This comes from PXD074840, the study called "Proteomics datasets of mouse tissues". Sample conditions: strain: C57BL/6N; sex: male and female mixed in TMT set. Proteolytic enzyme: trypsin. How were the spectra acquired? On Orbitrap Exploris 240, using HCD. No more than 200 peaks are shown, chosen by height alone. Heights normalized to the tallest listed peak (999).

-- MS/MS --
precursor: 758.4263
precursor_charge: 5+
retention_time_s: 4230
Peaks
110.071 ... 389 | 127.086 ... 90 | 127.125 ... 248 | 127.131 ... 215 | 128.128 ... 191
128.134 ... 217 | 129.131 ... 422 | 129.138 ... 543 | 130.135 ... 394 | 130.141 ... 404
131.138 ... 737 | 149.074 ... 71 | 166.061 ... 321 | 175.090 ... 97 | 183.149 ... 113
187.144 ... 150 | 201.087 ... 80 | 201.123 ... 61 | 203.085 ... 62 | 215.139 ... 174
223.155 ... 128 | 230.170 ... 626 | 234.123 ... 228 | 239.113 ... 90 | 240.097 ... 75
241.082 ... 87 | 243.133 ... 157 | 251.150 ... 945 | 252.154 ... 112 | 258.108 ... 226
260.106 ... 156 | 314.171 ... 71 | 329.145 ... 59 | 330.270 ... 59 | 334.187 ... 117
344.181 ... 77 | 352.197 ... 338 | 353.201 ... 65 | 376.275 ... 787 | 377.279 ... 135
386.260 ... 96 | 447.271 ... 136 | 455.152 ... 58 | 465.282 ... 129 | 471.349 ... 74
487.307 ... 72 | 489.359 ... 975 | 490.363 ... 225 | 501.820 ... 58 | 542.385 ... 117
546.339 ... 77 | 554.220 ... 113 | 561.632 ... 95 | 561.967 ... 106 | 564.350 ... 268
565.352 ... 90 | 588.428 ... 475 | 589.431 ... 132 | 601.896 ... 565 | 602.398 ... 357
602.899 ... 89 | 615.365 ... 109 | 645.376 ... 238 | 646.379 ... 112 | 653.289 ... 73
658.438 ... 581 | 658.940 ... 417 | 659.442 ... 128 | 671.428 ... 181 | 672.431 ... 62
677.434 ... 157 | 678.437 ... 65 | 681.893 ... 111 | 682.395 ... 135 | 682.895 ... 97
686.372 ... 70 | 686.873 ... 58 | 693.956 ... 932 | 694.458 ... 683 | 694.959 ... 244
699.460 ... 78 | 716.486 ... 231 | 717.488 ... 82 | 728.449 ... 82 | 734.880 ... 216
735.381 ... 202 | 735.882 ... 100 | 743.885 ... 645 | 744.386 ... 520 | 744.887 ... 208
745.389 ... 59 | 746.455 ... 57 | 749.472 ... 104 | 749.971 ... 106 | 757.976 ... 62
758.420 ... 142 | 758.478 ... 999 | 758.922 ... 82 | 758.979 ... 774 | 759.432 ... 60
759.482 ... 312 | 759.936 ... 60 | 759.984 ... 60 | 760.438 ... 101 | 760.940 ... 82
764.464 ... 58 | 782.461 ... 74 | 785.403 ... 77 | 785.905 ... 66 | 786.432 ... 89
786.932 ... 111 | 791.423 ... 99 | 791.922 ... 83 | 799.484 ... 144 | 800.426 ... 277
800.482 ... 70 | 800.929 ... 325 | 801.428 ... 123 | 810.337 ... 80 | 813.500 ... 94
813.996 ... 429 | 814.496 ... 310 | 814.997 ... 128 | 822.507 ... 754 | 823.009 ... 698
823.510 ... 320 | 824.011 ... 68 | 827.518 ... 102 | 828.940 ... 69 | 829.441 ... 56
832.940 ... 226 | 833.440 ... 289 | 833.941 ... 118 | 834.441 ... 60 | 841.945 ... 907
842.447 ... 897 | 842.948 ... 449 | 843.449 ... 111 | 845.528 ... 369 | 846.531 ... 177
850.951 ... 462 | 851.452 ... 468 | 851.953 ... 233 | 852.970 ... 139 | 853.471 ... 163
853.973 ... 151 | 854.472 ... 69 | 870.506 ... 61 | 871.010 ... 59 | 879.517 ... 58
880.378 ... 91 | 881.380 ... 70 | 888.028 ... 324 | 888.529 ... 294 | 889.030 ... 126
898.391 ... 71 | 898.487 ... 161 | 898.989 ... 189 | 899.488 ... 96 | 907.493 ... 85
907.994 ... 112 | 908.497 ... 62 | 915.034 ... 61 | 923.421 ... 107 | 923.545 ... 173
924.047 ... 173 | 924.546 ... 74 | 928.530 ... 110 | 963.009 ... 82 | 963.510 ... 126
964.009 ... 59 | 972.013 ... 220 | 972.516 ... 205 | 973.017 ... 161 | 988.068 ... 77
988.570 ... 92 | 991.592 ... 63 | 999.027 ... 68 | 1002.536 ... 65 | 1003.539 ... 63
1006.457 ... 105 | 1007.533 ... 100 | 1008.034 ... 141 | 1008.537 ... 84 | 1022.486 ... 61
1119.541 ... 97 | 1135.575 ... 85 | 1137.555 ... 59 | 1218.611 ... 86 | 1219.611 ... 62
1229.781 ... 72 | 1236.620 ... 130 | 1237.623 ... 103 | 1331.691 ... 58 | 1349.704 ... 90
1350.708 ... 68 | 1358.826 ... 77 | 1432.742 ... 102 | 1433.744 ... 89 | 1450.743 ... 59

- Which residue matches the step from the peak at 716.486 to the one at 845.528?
  The gap equals 129.042 and corresponds to glutamate (E), which has a residue mass of 129.043.

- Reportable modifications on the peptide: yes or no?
  Yes, it bears a TMT 6/10/11-plex tag on K24 and a TMT 6/10/11-plex tag on K29.

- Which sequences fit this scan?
  IHTIVISVQHNEDITLEAMQEALK[TMT6plex]EQVIK[TMT6plex] (high)

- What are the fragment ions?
  110.071 = H immonium | 127.125 = reporter ion | 127.131 = reporter ion | 128.128 = reporter ion | 128.134 = reporter ion | 129.131 = reporter ion | 129.138 = reporter ion | 130.135 = reporter ion | 130.141 = reporter ion | 131.138 = reporter ion | 175.090 = internal AM-CO | 187.144 = internal TI-CO | 201.087 = internal EA | 201.123 = internal IS | 203.085 = internal AM | 215.139 = internal TI | 223.155 = a2 | 230.170 = whole tag | 239.113 = internal HT | 240.097 = internal QE-H2O | 243.133 = internal LE | 251.150 = b2 | 252.154 = b2 M+1 | 258.108 = internal QE | 260.106 = internal MQ | 314.171 = internal LEA | 329.145 = internal QEA | 334.187 = b3-H2O | 344.181 = internal TLE | 352.197 = b3 | 353.201 = b3 M+1 | 376.275 = y1 | 377.279 = y1 M+1 | 447.271 = b4-H2O | 465.282 = b4 | 471.349 = y2-H2O | 487.307 = internal K[TMT6plex]E | 489.359 = y2 | 490.363 = y2 M+1 | 542.385 = internal ALK[TMT6plex] | 546.339 = b5-H2O | 564.350 = b5 | 565.352 = b5 M+1 | 588.428 = y3 | 589.431 = y3 M+1 | 601.896 = y6^2+ | 602.398 = y6^2+ M+1 | 602.899 = y6^2+ M+2 | 615.365 = internal K[TMT6plex]EQ | 658.438 = y7^2+ | 658.940 = y7^2+ M+1 | 659.442 = y7^2+ M+2 | 671.428 = internal EALK[TMT6plex] | 672.431 = internal EALK[TMT6plex] M+1 | 677.434 = b6 | 678.437 = b6 M+1 | 686.372 = b12^2+ | 686.873 = b12^2+ M+1 | 693.956 = y8^2+ | 694.458 = y8^2+ M+1 | 694.959 = y8^2+ M+2 | 699.460 = y4-NH3 | 716.486 = y4 | 717.488 = y4 M+1 | 728.449 = internal LK[TMT6plex]EQ | 734.880 = b13-H2O^2+ | 735.381 = b13-H2O^2+ M+1 | 735.882 = b13-H2O^2+ M+2 | 743.885 = b13^2+ | 744.386 = b13^2+ M+1 | 744.887 = b13^2+ M+2 | 745.389 = b13^2+ M+3 | 746.455 = b7-H2O | 749.472 = y9-H2O^2+ | 749.971 = y9-NH3^2+ | 758.420 = parent^5+ | 764.464 = b7 | 791.423 = b14-H2O^2+ | 791.922 = b14-H2O^2+ M+1 | 800.426 = b14^2+ | 800.929 = b14^2+ M+1 | 801.428 = b14^2+ M+2 | 813.500 = y10-H2O^2+ | 813.996 = y10-NH3^2+ | 814.496 = y10-NH3^2+ M+1 | 814.997 = y10-NH3^2+ M+2 | 822.507 = y10^2+ | 823.009 = y10^2+ M+1 | 823.510 = y10^2+ M+2 | 824.011 = y10^2+ M+3 | 827.518 = y5-H2O | 841.945 = b15-H2O^2+ | 842.447 = b15-H2O^2+ M+1 | 842.948 = b15-H2O^2+ M+2 | 843.449 = b15-H2O^2+ M+3 | 845.528 = y5 | 846.531 = y5 M+1 | 850.951 = b15^2+ | 851.452 = b15^2+ M+1 | 851.953 = b15^2+ M+2 | 879.517 = y11-NH3^2+ | 888.028 = y11^2+ | 888.529 = y11^2+ M+1 | 889.030 = y11^2+ M+2 | 898.487 = b16-H2O^2+ | 898.989 = b16-H2O^2+ M+1 | 899.488 = b16-H2O^2+ M+2 | 907.493 = b16^2+ | 907.994 = b16^2+ M+1 | 908.497 = b16^2+ M+2 | 915.034 = y12-NH3^2+ | 923.545 = y12^2+ | 924.047 = y12^2+ M+1 | 924.546 = y12^2+ M+2 | 963.009 = b17-H2O^2+ | 963.510 = b17-NH3^2+ | 964.009 = b17-NH3^2+ M+1 | 972.013 = b17^2+ | 972.516 = b17^2+ M+1 | 973.017 = b17^2+ M+2 | 988.068 = y13^2+ | 988.570 = y13^2+ M+1 | 991.592 = b9 | 999.027 = b18-NH3^2+ | 1007.533 = b18^2+ | 1008.034 = b18^2+ M+1 | 1008.537 = b18^2+ M+2

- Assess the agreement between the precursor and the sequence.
  The expected m/z is 758.4265, making the error -0.2 ppm.

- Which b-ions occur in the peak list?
  b2, b3, b4, b5, b6, b7, b9, b12, b13, b14, b15, b16, b17 and b18.

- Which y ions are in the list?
  y1, y2, y3, y4, y5, y6, y7, y8, y10, y11, y12 and y13.

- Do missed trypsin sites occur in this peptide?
  The count is 1, after K24.